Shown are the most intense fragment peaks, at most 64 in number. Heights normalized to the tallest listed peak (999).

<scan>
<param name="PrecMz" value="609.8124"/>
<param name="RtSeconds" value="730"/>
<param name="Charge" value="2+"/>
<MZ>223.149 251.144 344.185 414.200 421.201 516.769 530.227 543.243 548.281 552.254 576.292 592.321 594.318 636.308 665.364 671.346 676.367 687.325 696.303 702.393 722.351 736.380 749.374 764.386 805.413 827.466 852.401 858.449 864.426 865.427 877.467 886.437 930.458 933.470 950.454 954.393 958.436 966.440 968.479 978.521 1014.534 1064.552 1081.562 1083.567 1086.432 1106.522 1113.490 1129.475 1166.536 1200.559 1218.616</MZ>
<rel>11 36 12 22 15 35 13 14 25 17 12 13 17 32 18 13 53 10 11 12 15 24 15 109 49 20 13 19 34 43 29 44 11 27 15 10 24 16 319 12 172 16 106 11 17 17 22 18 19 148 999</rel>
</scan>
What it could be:
  HIYEKSGAKW (99%)
Elemental formula: C57H83N15O15
Calculated monoisotopic mass: 1217.6193 Da
Error: -7.4 ppm
Cleavages seen: 7 of 9
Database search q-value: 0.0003
Source protein: Actin-related protein 2/3 complex subunit 1B (ARPC1B, O15143)
Location: 33-42
Taxon: Homo sapiens
Order taken from the database: S6-A8
Labelled peaks: 548.281 is y5, 676.367 is y6, 805.413 is y7, 968.479 is y8, 1081.562 is y9, 251.144 is b2, 414.200 is b3, 543.243 is b4, 671.346 is b5, 886.437 is b8, 1014.534 is b9, 950.454 is y8-H2O, 1064.552 is y9-NH3, 223.149 is a2, 858.449 is a8, 1218.616 is p, 344.185 is int KSGA, 421.201 is int YEK

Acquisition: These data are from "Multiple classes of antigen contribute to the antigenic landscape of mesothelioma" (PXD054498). Sample: Homo sapiens. Recorded for this sample: material: pleural effusion cells; clinical group: epithelioid malignant pleural mesothelioma; extract: HLA class I peptides (W6/32 immunoprecipitation). The peptides were not produced by a protease digestion step. These spectra were measured on Bruker Daltonics timsTOF series.